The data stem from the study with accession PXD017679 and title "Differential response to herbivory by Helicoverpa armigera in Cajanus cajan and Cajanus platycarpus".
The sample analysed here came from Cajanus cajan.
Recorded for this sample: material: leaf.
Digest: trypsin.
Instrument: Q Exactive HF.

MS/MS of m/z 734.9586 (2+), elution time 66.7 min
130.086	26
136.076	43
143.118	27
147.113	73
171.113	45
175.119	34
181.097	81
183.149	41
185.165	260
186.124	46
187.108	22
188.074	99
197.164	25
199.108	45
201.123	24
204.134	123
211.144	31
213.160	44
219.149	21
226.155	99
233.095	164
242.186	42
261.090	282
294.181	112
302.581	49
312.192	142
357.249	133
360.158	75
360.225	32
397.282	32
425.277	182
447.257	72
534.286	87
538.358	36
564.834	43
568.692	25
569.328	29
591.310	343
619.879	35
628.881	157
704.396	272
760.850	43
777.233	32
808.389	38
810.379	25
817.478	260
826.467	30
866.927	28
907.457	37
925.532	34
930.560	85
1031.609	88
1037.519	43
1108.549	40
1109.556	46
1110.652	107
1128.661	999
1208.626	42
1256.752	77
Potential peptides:
1. VIKPTILIGSSGVGK (99%)
Modifications: none | Intensity explained: 73% | Measured neutral mass: 1467.903 Da | Stretches of unproven order: V1-I2, G12-V13
Fragment ions: 130.086 y1-NH3 | 143.118 internal-IG-CO | 147.113 y1 | 171.113 internal-IG | 181.097 internal-PT-H2O | 185.165 a2 | 186.124 y2-H2O | 187.108 y2-NH3 | 199.108 internal-PT | 204.134 y2 | 213.160 b2 | 226.155 internal-KP | 242.186 internal-IK | 294.181 internal-PTI-H2O | 312.192 internal-PTI | 360.225 y4 | 397.282 internal-ILIG | 425.277 internal-PTIL | 447.257 y5 | 534.286 y6 | 538.358 internal-PTILI | 564.834 y12²⁺ | 591.310 y7 | 619.879 y13-H2O²⁺ | 628.881 y13²⁺ | 704.396 y8 | 817.478 y9 | 930.560 y10 | 1031.609 y11 | 1110.652 y12-H2O | 1128.661 y12 | 1256.752 y13